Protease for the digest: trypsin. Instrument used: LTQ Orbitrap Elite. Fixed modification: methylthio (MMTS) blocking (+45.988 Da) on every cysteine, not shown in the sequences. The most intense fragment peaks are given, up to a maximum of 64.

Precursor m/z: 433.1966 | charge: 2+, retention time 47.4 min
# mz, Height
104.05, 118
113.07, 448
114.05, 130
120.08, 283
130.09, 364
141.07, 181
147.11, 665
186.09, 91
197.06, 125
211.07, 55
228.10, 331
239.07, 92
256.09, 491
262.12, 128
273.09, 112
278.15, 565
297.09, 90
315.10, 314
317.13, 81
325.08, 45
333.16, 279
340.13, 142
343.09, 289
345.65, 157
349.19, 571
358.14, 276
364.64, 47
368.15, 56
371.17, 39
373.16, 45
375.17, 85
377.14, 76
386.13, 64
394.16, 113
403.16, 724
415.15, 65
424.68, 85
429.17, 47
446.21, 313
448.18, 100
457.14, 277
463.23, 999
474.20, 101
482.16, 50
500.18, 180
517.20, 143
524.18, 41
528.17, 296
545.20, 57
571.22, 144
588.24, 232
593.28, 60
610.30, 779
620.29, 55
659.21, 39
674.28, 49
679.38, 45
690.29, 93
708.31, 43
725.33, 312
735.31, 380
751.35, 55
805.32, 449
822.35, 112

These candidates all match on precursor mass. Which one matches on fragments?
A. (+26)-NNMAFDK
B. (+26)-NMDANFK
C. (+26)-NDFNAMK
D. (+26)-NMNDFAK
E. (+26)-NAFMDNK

Option C. The b and y ions that match come to 3 for A, 3 for B, 11 for C, 3 for D and 3 for E.

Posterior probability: 0.85
Marked peaks: 463.23 -> y(4) | 610.30 -> y(5) | 403.16 -> b(3) | 147.11 -> y(1) | 349.19 -> y(3) | 278.15 -> y(2) | 256.09 -> b(2) | 113.07 -> a(1) | 130.09 -> y(1)-NH3 | 228.10 -> a(2) | 446.21 -> y(4)-NH3 | 725.33 -> y(6) | 120.08 -> F immonium | 333.16 -> internal FNA | 588.24 -> b(5) | 141.07 -> b(1) | 500.18 -> b(4)-NH3 | 571.22 -> b(5)-NH3 | 517.20 -> b(4) | 262.12 -> internal FN | 104.05 -> M immonium | 239.07 -> b(2)-NH3 | 186.09 -> internal NA | 424.68 -> p-NH3++ | 375.17 -> a(3) | 317.13 -> internal NAM | 377.14 -> internal DFN | 386.13 -> b(3)-NH3 | 593.28 -> y(5)-NH3 | 708.31 -> y(6)-NH3